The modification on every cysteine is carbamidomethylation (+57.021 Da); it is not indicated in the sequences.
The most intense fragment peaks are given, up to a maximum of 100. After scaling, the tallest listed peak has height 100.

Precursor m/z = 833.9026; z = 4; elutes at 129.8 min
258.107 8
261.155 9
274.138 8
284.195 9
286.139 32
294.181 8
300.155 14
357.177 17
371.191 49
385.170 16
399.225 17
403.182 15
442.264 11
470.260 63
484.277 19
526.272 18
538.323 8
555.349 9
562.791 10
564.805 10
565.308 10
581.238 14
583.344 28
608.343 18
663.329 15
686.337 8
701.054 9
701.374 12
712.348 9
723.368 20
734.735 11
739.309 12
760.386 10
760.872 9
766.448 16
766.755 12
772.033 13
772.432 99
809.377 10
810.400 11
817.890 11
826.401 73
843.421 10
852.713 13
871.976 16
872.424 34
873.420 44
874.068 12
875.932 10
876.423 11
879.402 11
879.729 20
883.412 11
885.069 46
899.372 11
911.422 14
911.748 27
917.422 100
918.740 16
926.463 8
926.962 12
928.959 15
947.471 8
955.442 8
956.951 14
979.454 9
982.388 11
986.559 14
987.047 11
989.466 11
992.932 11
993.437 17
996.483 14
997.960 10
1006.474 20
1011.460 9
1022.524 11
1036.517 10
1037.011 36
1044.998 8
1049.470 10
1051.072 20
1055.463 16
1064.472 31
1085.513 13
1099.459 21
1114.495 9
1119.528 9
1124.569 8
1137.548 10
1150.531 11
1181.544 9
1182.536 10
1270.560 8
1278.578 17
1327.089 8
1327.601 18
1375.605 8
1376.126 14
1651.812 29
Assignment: AIVDALPPPCESACTVPTDVDKWFHHQKN (99%)
Molecular formula: C147H222N40O45S2
Monoisotopic mass: 3331.5754 Da
Precursor mass error: +1.8 ppm
Bonds covered: 17 of 28
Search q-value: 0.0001
Protein's organism: Homo sapiens
Precursor neutral mass: 3331.581 Da
Assigned peaks: {"261.155": "y2", "284.195": "b3", "286.139": "VDA internal", "300.155": "DAL internal", "399.225": "b4", "403.182": "HHQ internal", "442.264": "a5", "470.260": "b5", "526.272": "y4", "555.349": "a6", "562.791": "y8++", "581.238": "PPPCE internal", "583.344": "b6", "663.329": "y5", "810.400": "y6", "817.890": "y13-NH3++", "826.401": "y13++", "852.713": "y21+++", "875.932": "y14++", "885.069": "y22+++", "917.422": "y23+++", "926.463": "y15++", "926.962": "y15++ 13C", "979.454": "y7-NH3", "996.483": "y7", "997.960": "y16-NH3++", "1006.474": "y16++", "1085.513": "y18++", "1124.569": "y8", "1278.578": "y21++", "1327.089": "y22++", "1327.601": "y22++ 13C", "1375.605": "y23++", "1651.812": "y13"}

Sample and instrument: Species in the dataset: Homo sapiens and Mus musculus. Enzyme used for proteolysis: trypsin. Source instrument: Q Exactive.